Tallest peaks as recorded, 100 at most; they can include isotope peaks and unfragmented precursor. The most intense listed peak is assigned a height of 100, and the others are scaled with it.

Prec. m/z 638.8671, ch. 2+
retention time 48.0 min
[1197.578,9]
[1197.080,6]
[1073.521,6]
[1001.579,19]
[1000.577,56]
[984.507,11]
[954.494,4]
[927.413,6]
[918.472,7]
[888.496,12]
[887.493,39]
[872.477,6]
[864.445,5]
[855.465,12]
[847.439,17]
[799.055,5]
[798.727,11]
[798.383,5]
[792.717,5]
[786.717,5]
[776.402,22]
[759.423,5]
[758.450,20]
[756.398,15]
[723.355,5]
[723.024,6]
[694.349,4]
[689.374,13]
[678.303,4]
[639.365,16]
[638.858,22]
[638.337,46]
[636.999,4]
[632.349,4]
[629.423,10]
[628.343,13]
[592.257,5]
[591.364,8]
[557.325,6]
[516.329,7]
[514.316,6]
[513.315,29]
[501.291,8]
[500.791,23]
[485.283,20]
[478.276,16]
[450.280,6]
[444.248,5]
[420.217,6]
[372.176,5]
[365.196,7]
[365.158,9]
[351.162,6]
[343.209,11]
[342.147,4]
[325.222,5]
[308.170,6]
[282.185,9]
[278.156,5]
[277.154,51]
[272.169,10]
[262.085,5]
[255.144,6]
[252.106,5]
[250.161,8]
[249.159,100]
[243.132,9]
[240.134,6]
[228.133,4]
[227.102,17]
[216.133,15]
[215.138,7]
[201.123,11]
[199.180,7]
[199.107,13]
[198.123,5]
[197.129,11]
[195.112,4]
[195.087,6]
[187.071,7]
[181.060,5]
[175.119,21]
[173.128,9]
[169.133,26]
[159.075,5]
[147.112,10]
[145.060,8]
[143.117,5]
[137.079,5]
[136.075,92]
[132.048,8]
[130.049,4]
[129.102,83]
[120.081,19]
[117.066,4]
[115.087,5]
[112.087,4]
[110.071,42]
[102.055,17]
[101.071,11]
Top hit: YIIEELNVRK
Certainty: 99%
PTMs: none
Formula: C58H97N15O17
Calculated mass: 1275.7187 Da
Precursor error: +0.8 ppm
Explained intensity: 42%
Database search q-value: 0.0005
Measured neutral mass: 1275.720 Da
Residues whose order the peaks leave open: Y1-I2, E5-L6, N7-R9
Peak annotations: 249.159: a2; 136.075: Y immonium; 129.102: y1-H2O; 1000.577: y8; 277.154: b2; 887.493: y7; 500.791: y8++; 758.450: y6; 1001.579: y8 isotope; 102.055: E immonium; 888.496: y7 isotope; 147.112: y1; 250.161: a2 isotope; 501.291: y8++ isotope; 516.329: y4; 137.079: Y immonium isotope; 444.248: y7++; 278.156: b2 isotope; 372.176: internal-IEE; 112.087: R-NH3 immonium

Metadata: The specimen is from Homo sapiens. GFP-Trap pull-down from transfected HEK293 lysates, on-bead trypsin/LysC digestion, C18 StageTip desalting; nanoLC (50 cm C18, 91 min gradient) on Q Exactive HF-X, data-dependent top-20 HCD, label-free quantification. Experimental condition: strain: HEK293; material: cell lysate; extract: GFP-Trap affinity pull-down. Proteins were proteolysed with trypsin. The spectra come from Q Exactive HF-X, and fragmentation was by HCD.